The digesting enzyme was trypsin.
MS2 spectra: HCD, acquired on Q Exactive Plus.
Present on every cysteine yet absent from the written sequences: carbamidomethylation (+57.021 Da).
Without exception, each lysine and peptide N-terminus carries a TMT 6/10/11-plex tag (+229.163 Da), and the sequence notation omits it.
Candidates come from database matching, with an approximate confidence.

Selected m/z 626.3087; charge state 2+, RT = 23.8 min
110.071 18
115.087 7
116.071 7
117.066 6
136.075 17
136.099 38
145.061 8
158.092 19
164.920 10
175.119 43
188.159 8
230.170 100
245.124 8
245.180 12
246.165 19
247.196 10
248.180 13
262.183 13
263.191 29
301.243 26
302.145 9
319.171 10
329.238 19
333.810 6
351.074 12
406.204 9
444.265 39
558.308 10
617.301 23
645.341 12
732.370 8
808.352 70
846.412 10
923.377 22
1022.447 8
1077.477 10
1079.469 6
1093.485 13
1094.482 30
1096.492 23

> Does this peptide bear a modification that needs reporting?
No, none to report.

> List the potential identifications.
  VDGGSSNSGSR, firm

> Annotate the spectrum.
117.066: internal GS-CO | 145.061: internal GS | 158.092: y1-NH3+ | 175.119: y1+ | 230.170: cleaved tag | 245.124: y2-NH3+ | 301.243: a1+ | 302.145: y3-NH3+ | 319.171: y3+ | 329.238: b1+ | 406.204: y4+ | 444.265: b2+ | 558.308: b4+ | 617.301: precursor-H2O++ | 645.341: b5+ | 732.370: b6+ | 808.352: y9+ | 846.412: b7+ | 923.377: y10+

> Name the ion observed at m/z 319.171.
Identity of m/z 319.171: y3+ - the last 3 residues (GSR), charge 1+.

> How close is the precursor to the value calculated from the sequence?
The expected m/z is 626.3100, making the error -2.0 ppm.

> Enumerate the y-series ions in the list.
y1, y3, y4, y9 and y10.

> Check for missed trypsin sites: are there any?
No site was missed.